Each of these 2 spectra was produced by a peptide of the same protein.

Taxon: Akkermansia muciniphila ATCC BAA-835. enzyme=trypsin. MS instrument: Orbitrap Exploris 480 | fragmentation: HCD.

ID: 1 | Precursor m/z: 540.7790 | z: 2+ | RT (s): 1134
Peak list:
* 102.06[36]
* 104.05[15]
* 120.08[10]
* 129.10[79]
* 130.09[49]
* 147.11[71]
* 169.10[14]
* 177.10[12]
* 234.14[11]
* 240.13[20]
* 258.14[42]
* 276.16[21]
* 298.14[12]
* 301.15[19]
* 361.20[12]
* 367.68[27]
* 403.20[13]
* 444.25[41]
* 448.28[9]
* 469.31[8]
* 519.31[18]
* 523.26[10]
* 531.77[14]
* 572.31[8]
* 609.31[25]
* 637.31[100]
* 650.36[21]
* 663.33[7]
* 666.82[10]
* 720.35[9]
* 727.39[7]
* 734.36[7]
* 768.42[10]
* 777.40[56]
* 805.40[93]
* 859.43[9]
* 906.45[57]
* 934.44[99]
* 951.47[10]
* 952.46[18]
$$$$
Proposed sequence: GFRFEPAEK
Reliability: 99%
What each peak is:
| m/z | ion |
|---|---|
| 637.31 | b5 |
| 934.44 | b8 |
| 805.40 | b7 |
| 129.10 | y1-H2O |
| 147.11 | y1 |
| 906.45 | a8 |
| 777.40 | a7 |
| 130.09 | y1-NH3 |
| 258.14 | y2-H2O |
| 444.25 | y4 |
| 102.06 | immonium E |
| 367.68 | b6++ |
| 609.31 | a5 |
| 276.16 | y2 |
| 169.10 | internal PA |
| 531.77 | precursor-H2O++ |
| 403.20 | b7++ |
| 298.14 | internal EPA |
| 361.20 | b3 |
| 177.10 | a2 |
| 120.08 | immonium F |
| 720.35 | y6 |
| 859.43 | y7-NH3 |
| 734.36 | b6 |

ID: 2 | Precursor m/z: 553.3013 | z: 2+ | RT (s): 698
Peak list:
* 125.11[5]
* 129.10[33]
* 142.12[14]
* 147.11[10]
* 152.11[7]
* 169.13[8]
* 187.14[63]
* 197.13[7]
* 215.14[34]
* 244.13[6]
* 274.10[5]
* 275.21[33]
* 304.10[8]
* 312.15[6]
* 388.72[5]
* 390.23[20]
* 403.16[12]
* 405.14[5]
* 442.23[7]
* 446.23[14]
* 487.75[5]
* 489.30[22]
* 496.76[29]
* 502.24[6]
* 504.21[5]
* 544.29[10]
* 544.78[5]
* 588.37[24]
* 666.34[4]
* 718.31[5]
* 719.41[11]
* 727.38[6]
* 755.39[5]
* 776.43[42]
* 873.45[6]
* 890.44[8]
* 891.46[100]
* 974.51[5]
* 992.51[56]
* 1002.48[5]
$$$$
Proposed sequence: LTDGMVVDKK
Reliability: 99%
What each peak is:
| m/z | ion |
|---|---|
| 891.46 | y8 |
| 187.14 | a2 |
| 992.51 | y9 |
| 776.43 | y7 |
| 215.14 | b2 |
| 275.21 | y2 |
| 129.10 | y1-H2O |
| 496.76 | y9++ |
| 588.37 | y5 |
| 489.30 | y4 |
| 390.23 | y3 |
| 446.23 | y8++ |
| 403.16 | internal DGMV |
| 719.41 | y6 |
| 147.11 | y1 |
| 544.29 | precursor-H2O++ |
| 304.10 | internal DGM |
| 197.13 | b2-H2O |
| 312.15 | b3-H2O |
| 873.45 | y8-H2O |
| 244.13 | internal DK |
| 388.72 | y7++ |
| 487.75 | y9-H2O++ |
| 405.14 | internal TDGM |
| 274.10 | internal TDG |
| 544.78 | precursor-NH3++ |

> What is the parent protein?
Glycoside hydrolase family 31 (Amuc_1008, B2UQU9).

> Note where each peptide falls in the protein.
GFRFEPAEK (844-852), LTDGMVVDKK (1296-1305).

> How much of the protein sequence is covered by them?
Covered residues: 19/1311 (1%).